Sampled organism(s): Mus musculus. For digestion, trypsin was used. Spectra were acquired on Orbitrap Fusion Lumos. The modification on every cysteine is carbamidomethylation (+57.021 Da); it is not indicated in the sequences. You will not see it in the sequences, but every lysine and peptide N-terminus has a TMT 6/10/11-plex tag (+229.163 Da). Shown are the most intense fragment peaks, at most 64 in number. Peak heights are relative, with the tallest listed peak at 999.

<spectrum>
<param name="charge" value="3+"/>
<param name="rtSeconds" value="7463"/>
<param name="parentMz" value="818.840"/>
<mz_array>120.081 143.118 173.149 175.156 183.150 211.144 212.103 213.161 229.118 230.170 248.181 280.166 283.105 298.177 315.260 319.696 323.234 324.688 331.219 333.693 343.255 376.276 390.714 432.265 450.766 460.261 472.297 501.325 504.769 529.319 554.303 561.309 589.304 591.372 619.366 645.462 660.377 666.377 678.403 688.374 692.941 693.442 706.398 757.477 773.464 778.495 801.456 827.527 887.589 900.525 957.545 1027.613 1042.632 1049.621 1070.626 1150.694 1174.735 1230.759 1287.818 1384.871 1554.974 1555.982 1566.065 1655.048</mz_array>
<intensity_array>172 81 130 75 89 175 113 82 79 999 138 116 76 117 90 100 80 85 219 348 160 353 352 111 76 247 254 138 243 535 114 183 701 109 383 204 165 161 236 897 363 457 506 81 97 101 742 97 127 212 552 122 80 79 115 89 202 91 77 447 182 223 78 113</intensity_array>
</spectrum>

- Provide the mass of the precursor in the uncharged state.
  A neutral mass of 2453.498 Da follows from (m/z − 1.00728) × 3.

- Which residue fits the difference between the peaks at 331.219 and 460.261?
  The spacing comes out at 129.042. That corresponds to glutamate (E), residue mass 129.043.

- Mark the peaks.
  183.150 -> int LP-CO, 211.144 -> int LP, 213.161 -> int VL, 229.118 -> int EV, 230.170 -> whole tag, 280.166 -> int PLS-H2O, 298.177 -> int PLS, 323.234 -> y3 2+, 331.219 -> b1, 376.276 -> y1, 432.265 -> a2, 460.261 -> b2, 561.309 -> a3, 589.304 -> b3, 645.462 -> y3, 660.377 -> a4, 688.374 -> b4, 692.941 -> y10 2+, 693.442 -> y10 2+ isotope, 757.477 -> y4-NH3, 773.464 -> a5, 801.456 -> b5, 827.527 -> y13 2+, 887.589 -> y5, 900.525 -> b6, 957.545 -> b7, 1042.632 -> a8, 1070.626 -> b8, 1174.735 -> y8, 1287.818 -> y9, 1384.871 -> y10, 1554.974 -> y12, 1555.982 -> y12 isotope

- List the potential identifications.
  TEEVLVGLPLSSIIEIRK (almost certain, 99%)

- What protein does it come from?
  Synaptosomal-associated protein 47 (Snap47, Q8R570), residues 41 to 58.

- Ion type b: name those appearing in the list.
  b1, b2, b3, b4, b5, b6, b7 and b8.

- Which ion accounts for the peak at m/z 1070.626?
  The peak at m/z 1070.626 is the ion b8, which here means the first 8 residues (TEEVLVGL), charge 1+.